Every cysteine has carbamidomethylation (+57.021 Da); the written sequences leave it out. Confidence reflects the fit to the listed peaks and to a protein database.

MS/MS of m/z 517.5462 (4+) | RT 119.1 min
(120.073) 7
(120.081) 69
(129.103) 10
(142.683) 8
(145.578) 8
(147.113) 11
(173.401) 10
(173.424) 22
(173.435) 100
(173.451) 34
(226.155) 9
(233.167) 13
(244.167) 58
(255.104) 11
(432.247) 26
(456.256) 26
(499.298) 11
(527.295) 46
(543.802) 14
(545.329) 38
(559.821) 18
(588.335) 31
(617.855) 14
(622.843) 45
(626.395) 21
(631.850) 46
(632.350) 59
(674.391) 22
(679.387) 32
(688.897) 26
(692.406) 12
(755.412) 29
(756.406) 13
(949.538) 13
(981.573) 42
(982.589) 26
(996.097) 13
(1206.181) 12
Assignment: LRGEALDLLHGSLFLSTPK (firm, 99%)
Mods: none
Formula: C94H155N25O27
Calculated monoisotopic mass: 2066.1524 Da
Cleavages seen: 12 of 18
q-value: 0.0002
Observed mass: 2066.156 Da
Residues whose order the peaks leave open: L1-E4, L6-D7, S16-T17
Marked peaks: 147.113 y(1), 244.167 y(2), 432.247 y(4), 545.329 y(5), 692.406 y(6), 949.538 y(9), 543.802 y(10)(2+), 456.256 b(4), 527.295 b(5), 755.412 b(7), 981.573 b(9), 559.821 b(10)(2+), 588.335 b(11)(2+), 631.850 b(12)(2+), 129.103 y(1)-H2O, 226.155 y(2)-H2O, 674.391 y(6)-H2O, 622.843 b(12)-H2O(2+), 679.387 b(13)-H2O(2+), 499.298 a(5), 120.081 immonium F, 632.350 b(12)(2+) M+1

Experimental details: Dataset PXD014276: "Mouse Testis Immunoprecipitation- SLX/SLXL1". The biological material was derived from Mus musculus. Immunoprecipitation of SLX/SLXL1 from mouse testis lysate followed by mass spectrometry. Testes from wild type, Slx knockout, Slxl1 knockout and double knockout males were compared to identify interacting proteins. Sample conditions: material: testis lysate; treatment: SLX/SLXL1 antibody immunoprecipitation. Digestion protease: trypsin. The fragmentation method was HCD.